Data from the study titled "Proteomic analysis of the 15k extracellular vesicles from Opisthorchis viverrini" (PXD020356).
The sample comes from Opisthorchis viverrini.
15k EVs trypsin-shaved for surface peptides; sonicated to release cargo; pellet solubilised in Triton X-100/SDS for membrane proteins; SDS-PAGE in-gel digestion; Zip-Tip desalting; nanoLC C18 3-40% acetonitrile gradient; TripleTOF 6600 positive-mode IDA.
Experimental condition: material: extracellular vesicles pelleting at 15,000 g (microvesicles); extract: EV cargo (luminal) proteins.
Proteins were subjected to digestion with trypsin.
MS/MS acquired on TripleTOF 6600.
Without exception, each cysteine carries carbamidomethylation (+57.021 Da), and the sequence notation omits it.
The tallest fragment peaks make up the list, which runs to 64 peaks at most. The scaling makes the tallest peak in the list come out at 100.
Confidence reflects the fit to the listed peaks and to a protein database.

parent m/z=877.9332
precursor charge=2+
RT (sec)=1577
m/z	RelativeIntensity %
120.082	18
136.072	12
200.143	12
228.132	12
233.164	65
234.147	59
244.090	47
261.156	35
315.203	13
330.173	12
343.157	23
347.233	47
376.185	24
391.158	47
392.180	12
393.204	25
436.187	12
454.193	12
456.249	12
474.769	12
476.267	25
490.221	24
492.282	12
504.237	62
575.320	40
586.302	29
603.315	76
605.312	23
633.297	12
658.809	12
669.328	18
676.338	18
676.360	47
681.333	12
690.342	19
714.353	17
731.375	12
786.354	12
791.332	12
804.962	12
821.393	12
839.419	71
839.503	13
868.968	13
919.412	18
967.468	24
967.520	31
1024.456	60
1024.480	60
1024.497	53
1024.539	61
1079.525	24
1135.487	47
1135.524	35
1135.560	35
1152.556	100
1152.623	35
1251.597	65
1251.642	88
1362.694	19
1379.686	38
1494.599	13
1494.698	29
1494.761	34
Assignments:
- 120.082: immonium F
- 233.164: a2
- 234.147: y2
- 261.156: b2
- 347.233: y3
- 376.185: b3
- 476.267: y4
- 504.237: b4
- 575.320: a5
- 603.315: b5
- 605.312: y5
- 676.360: y6
- 681.333: y12-H2O^2
- 690.342: y12^2
- 714.353: b6-NH3
- 731.375: b6
- 821.393: y14^2
- 839.419: y7
- 967.468: y8
- 1024.497: y9
- 1079.525: b9
- 1135.524: y10-NH3
- 1152.556: y10
- 1251.642: y11
- 1379.686: y12
- 1494.698: y13
Match: LFDQVQGQYAEELSK
Match confidence: 99%
Close rivals: none
Mods: none
Theoretical neutral mass: 1753.8523 Da
Mass error: -0.2 ppm
Bonds covered: 13 of 14
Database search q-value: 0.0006
Protein match: SH3 domain-containing protein (T265_11579, A0A074Z918)
Location: 97-111
Organism: Opisthorchis viverrini
Order taken from the database: S14-K15